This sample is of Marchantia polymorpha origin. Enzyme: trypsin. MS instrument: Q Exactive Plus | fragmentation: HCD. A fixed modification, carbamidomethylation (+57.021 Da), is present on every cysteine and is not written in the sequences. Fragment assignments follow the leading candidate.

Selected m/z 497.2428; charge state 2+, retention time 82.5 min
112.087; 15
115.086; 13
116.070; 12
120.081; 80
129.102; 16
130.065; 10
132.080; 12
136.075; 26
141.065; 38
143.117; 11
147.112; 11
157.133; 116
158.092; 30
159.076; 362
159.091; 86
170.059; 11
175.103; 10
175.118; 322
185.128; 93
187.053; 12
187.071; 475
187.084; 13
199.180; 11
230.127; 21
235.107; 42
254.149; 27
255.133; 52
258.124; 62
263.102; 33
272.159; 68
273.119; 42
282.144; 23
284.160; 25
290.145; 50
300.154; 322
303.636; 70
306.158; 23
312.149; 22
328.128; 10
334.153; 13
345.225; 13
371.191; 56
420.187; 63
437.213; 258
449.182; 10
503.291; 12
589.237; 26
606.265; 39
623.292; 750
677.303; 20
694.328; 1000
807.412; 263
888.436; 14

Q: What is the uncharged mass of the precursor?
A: That works out to 992.471 Da: (m/z − 1.00728) × 2.

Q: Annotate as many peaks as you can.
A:
m/z 112.09: imm. R-NH3
m/z 120.08: imm. F
m/z 157.13: internal AL-CO
m/z 158.09: y1-NH3
m/z 159.08: a2
m/z 159.09: imm. W
m/z 175.12: y1
m/z 185.13: internal AL
m/z 187.07: b2
m/z 230.13: internal AW-CO
m/z 235.11: internal FD-CO
m/z 258.12: internal AW
m/z 263.10: internal FD
m/z 272.16: a3
m/z 273.12: y2-NH3
m/z 282.14: b3-H2O
m/z 290.15: y2
m/z 300.15: b3
m/z 303.64: y4-NH3++
m/z 306.16: internal WF-CO
m/z 312.15: y4++
m/z 334.15: internal WF
m/z 371.19: b4
m/z 420.19: y3-NH3
m/z 437.21: y3
m/z 449.18: internal WFD
m/z 606.27: y4-NH3
m/z 623.29: y4
m/z 677.30: y5-NH3
m/z 694.33: y5
m/z 807.41: y6

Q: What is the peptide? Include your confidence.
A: DALAWFDR 99%

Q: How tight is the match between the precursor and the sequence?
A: Taking 497.2431 as the calculated m/z, the error equals -0.5 ppm.

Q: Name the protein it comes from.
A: Smr domain-containing protein (Mp_1g08510, A0AAF6AMY9), residues 289 to 296 (not unique: other genes encoding it, 1).